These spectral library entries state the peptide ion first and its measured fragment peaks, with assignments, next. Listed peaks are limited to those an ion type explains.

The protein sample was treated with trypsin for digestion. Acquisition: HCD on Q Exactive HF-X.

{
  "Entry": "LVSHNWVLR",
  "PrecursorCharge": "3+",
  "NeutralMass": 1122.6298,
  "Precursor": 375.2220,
  "mz": [110.07, 158.09, 159.09, 175.12, 185.17, 197.11, 207.09, 213.16, 224.12, 225.10, 252.11, 271.18, 288.21, 301.13, 306.16, 321.13, 324.17, 339.14, 387.28, 400.20, 404.22, 412.74, 438.21, 447.25, 447.74, 456.25, 496.78, 505.79, 525.23, 573.36, 670.37, 687.40, 824.46, 911.49],
  "intensity": [38, 5, 8, 45, 65, 14, 6, 7, 2, 73, 8, 6, 26, 4, 7, 4, 6, 10, 26, 4, 8, 62, 3, 7, 9, 65, 4, 22, 4, 40, 9, 100, 8, 5],
  "ion": ["Imm-H", "y1-NH3", "Imm-W", "y1", "a2", "int. SH-CO", "int. SH-H2O", "b2", "int. HN-CO", "int. SH", "int. HN", "y2-NH3", "y2", "int. NW", "int. VSH-H2O", "int. SHN-H2O", "int. VSH", "int. SHN", "y3", "int. NWV", "y6-NH3^2", "y6^2", "int. VSHN", "y7-H2O^2", "y7-NH3^2", "y7^2", "y8-H2O^2", "y8^2", "int. SHNW", "y4", "y5-NH3", "y5", "y6", "y7"]
}
Confidence: 99%

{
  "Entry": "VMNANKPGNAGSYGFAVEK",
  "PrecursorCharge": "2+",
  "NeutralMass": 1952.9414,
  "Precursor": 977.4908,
  "mz": [120.08, 129.10, 130.09, 147.11, 158.09, 186.09, 203.12, 229.12, 231.12, 243.15, 246.09, 258.15, 276.16, 300.13, 314.19, 317.13, 345.16, 375.23, 388.21, 416.20, 428.23, 431.18, 446.27, 513.22, 530.25, 593.34, 640.33, 641.32, 648.83, 650.36, 658.34, 712.87, 713.37, 769.89, 790.38, 805.41, 813.42, 853.92, 862.44, 900.46, 926.46, 927.95, 957.48, 968.48, 968.98, 997.50, 1028.51, 1142.57, 1199.58, 1278.61, 1279.62, 1296.64, 1424.73, 1425.73, 1538.78, 1579.74, 1678.82, 1679.81],
  "intensity": [5, 23, 6, 15, 3, 13, 10, 3, 11, 21, 4, 16, 21, 9, 4, 6, 23, 20, 6, 21, 3, 5, 15, 12, 17, 5, 4, 15, 3, 12, 13, 6, 7, 5, 4, 5, 8, 3, 12, 3, 3, 5, 11, 4, 20, 4, 6, 4, 6, 5, 5, 100, 7, 7, 4, 4, 4, 5],
  "ion": ["Imm-F", "y1-H2O", "y1-NH3", "y1", "int. NA-CO", "int. NA", "a2", "int. VE", "b2", "int. NK", "int. MN", "y2-H2O", "y2", "int. NAN", "int. ANK", "int. MNA", "b3", "y3", "a4", "b4", "int. NANK", "int. MNAN", "y4", "b5-NH3", "b5", "y5", "b6-H2O", "b6-NH3", "y13^2", "y6", "b6", "y14^2", "y14^2 isotope", "y15^2", "b16^2", "y16^2", "y7", "y17-NH3^2", "y17^2", "y8", "b9", "y18^2", "y9", "parent-H2O^2", "parent-NH3^2", "b10", "y10", "y11", "y12", "y13-H2O", "y13-NH3", "y13", "y14", "y14 isotope", "y15", "b16", "b17", "b17 isotope"]
}
Confidence: 99%